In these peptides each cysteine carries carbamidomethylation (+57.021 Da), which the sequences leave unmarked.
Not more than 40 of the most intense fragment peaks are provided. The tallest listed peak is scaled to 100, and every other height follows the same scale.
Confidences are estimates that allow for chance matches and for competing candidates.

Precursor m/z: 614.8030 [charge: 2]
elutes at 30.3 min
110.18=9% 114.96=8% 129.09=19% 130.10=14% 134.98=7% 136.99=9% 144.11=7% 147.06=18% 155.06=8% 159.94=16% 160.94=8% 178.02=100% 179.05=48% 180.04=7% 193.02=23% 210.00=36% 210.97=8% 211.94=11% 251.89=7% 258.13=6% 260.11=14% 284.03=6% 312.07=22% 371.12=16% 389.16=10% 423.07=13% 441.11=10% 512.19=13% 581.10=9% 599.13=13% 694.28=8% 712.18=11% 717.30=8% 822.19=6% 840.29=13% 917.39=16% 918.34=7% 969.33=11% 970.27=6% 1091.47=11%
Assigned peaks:
312.07,b2
129.09,y1-H2O
147.06,y1
917.39,y8
371.12,y3-H2O
260.11,y2
840.29,b7
512.19,b4
599.13,b5
423.07,b3-H2O
712.18,b6
969.33,b8
389.16,y3
441.11,b3
581.10,b5-H2O
110.18,imm. H
717.30,y6
694.28,b6-H2O
918.34,y8 isotope
970.27,b8 isotope
284.03,a2
822.19,b7-H2O
Candidate: (+43.01)-HMEASLQELK - 50%
Measured neutral mass: 1227.591 Da

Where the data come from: Digestion of the proteins employed trypsin. Fragmented using HCD. Low-resolution MS/MS; allow 0.5 m/z on fragment masses.